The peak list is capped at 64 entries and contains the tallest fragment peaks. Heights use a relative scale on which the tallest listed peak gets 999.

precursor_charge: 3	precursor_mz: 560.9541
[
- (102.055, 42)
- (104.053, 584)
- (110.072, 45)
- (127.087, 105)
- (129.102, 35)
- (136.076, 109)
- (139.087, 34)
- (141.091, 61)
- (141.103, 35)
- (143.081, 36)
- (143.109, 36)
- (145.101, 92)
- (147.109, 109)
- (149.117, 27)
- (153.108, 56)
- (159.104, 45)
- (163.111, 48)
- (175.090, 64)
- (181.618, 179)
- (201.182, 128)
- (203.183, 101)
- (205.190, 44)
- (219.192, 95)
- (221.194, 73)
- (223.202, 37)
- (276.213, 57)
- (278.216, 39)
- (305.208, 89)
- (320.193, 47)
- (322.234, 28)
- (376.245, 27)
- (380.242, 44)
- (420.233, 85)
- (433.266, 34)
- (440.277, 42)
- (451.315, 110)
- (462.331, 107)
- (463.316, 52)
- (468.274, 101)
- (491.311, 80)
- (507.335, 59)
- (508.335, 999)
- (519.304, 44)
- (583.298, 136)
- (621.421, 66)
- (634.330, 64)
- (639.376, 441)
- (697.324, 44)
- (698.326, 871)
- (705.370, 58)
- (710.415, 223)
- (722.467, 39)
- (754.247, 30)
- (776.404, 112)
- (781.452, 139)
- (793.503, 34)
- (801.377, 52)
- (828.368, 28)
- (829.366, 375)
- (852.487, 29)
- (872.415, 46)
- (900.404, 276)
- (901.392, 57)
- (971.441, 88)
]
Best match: [iTRAQ8plex]-YDDMAAAM[Carbamidomethyl]K[iTRAQ8plex]
Confidence in the match: good
Elemental formula: C58[13C]14H117N17[15N]2O22S2; Intensity explained: 49%; Cleavages seen: 8 of 8; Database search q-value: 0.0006; Observed mass: 1679.840 Da
Assignments: y1 at 451.315, y2 at 639.376, y2 2+ at 320.193, y3 at 710.415, y4 at 781.452, y5 at 852.487, b1 at 468.274, b2 at 583.298, b3 at 698.326, b4 at 829.366, b5 at 900.404, b6 at 971.441, a1 at 440.277, a4 at 801.377, internal AA at 143.081, imm. M at 104.053, imm. Y at 136.076

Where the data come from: The sample was sourced from Capra hircus. Experimental condition: strain: Anhui white goat; material: ovary; itraq mix: prepubertal and pubertal ovaries. The sample was digested using trypsin. Recorded on Q Exactive HF.